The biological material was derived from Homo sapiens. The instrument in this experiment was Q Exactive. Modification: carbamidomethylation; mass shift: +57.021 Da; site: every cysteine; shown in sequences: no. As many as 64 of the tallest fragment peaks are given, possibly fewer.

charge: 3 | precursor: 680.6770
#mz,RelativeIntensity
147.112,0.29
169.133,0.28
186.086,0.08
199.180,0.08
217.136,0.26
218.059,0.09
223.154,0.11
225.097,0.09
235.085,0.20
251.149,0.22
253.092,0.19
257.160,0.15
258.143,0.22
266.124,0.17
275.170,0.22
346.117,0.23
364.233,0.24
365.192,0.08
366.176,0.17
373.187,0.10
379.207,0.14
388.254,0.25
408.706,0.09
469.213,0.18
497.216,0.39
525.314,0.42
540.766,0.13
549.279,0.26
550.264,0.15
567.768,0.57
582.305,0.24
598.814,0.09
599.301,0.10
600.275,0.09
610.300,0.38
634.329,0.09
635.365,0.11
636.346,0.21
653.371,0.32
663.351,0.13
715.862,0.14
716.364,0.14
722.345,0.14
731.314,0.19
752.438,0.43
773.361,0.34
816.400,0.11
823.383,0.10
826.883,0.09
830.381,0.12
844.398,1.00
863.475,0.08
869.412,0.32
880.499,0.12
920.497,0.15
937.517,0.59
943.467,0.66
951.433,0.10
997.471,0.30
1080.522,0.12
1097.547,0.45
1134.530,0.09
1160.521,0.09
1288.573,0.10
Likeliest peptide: LMDHIYAVCGQVQHLQK
How sure: near certain, 99%
Chemical formula: C89H142N26O25S2
Share of listed intensity explained: 74%
Backbone bonds with an ion: 14 of 16
Ions assigned: y1 = 147.112 | int GQ = 186.086 | a2 = 217.136 | int CG = 218.059 | int HI-CO = 223.154 | int DH-CO = 225.097 | int HI = 251.149 | int DH = 253.092 | y2-H2O = 257.160 | y2-NH3 = 258.143 | int QH = 266.124 | y2 = 275.170 | int CGQ = 346.117 | int VQH = 365.192 | int DHI = 366.176 | int QHL = 379.207 | y3 = 388.254 | b4 = 497.216 | y4 = 525.314 | y9-NH3²⁺ = 540.766 | y9²⁺ = 549.279 | a5 = 582.305 | y10²⁺ = 598.814 | y15³⁺ = 599.301 | b5 = 610.300 | y11²⁺ = 634.329 | y5-NH3 = 636.346 | y5 = 653.371 | y12²⁺ = 715.862 | y12²⁺ M+1 = 716.364 | y6 = 752.438 | b6 = 773.361 | a7 = 816.400 | b14²⁺ = 826.883 | b7 = 844.398 | y7-NH3 = 863.475 | y7 = 880.499 | y8-NH3 = 920.497 | y8 = 937.517 | b8 = 943.467 | y9-NH3 = 1080.522 | y9 = 1097.547 | b10 = 1160.521 | b11 = 1288.573